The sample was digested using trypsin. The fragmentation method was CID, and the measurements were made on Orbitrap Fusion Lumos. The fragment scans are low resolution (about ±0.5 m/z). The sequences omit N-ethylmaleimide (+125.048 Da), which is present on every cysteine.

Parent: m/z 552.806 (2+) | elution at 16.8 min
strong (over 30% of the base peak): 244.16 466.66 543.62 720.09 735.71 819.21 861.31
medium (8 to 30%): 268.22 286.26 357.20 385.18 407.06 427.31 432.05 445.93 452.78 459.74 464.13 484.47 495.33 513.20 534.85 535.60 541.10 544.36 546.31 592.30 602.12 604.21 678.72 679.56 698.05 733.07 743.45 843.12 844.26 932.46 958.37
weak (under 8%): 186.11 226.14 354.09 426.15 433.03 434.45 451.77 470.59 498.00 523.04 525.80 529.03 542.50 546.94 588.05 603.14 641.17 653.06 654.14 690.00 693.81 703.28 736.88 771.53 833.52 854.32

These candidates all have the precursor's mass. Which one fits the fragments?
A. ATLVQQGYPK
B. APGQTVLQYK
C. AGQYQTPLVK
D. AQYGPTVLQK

It's A: ATLVQQGYPK. The number of matched b and y ions is 15 for A, 3 for B, 1 for C and 3 for D.

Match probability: 0.99
Labelled peaks: 861.31 (b8), 543.62 (prec-H2O^2), 720.09 (y6), 466.66 (y8^2), 244.16 (y2), 819.21 (y7), 464.13 (y4), 592.30 (y5), 385.18 (b4), 932.46 (y8), 407.06 (y3), 357.20 (a4), 268.22 (b3-H2O), 958.37 (b9), 513.20 (b5), 286.26 (b3), 495.33 (b5-H2O), 641.17 (b6), 226.14 (y2-H2O), 703.28 (y6-NH3)